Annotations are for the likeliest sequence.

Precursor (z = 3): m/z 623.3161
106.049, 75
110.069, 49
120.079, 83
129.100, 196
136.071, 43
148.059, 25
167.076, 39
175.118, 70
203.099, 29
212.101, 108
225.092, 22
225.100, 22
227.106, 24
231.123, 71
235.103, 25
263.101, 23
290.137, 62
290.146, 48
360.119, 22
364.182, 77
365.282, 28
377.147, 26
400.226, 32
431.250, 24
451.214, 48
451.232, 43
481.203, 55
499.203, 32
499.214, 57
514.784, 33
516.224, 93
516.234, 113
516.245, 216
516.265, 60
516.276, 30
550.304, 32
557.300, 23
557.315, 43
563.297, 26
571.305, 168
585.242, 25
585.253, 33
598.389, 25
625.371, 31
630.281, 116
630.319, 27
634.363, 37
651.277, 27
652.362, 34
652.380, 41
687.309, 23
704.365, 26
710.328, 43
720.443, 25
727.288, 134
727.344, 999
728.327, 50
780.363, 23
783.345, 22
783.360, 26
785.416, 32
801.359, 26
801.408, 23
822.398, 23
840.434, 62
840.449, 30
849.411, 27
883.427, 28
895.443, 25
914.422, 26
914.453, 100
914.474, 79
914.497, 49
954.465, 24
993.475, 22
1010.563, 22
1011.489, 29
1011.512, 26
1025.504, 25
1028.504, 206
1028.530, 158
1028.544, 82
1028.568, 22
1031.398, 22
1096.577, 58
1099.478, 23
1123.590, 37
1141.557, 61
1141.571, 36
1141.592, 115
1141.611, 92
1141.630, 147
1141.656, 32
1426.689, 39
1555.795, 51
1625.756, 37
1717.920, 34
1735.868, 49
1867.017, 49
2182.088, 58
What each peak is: 175.118 y(1) +R; 290.146 y(2) +D; 516.245 y(4) +PE; 630.281 y(5) +N; 727.344 y(6) +P; 364.182 y(6)²⁺; 840.434 y(7) +L; 954.465 y(8) +N; 652.380 b(6); 400.226 b(7)²⁺ +F; 914.474 b(8) +D; 1028.504 b(9) +N; 1141.592 b(10) +L; 571.305 b(10)²⁺; 499.214 y(4)-NH3; 710.328 y(6)-NH3; 822.398 y(7)-H2O; 634.363 b(6)-H2O; 1011.489 b(9)-NH3; 1123.590 b(10)-H2O; 212.101 int(PN); 225.100 int(HS); 227.106 int(PE); 263.101 int(FD); 377.147 int(FDN); 110.069 imm(H); 120.079 imm(F)
Peptide call: VKHSTVFDNLPNPEDR (99%)
Theoretical neutral mass: 1866.9224 Da
Explained intensity: 46%
Backbone bonds with an ion: 9 of 15
Taxon: Bos taurus
Order taken from the database: V1-V6, P13-E14

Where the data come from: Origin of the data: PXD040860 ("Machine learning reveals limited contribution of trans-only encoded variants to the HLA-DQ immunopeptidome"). Taxonomy: Homo sapiens. HLA-DQ-bound peptides were purified with an HLA-DQ-specific antibody from 16 HLA-homozygous B lymphoblastoid cell lines covering 14 frequent HLA-DQ molecules. The data were used to train and evaluate a peptide presentation predictor and to test whether trans-only HLA-DQ alpha/beta variants contribute to the HLA-DQ immunopeptidome. Each cell line's eluate was fractionated by reversed-phase HPLC, and each fraction was run separately. The sample: run type: fraction series; strain: IHW09060; material: HLA-homozygous B lymphoblastoid cells; medium: RPMI with 15% fetal bovine serum and sodium pyruvate; extract: HLA-DQ-bound peptides (SPVL3 antibody affinity eluate); fraction: RP-HPLC fraction 20. Sample preparation did not include digestion with a protease. Recorded on TripleTOF 5600.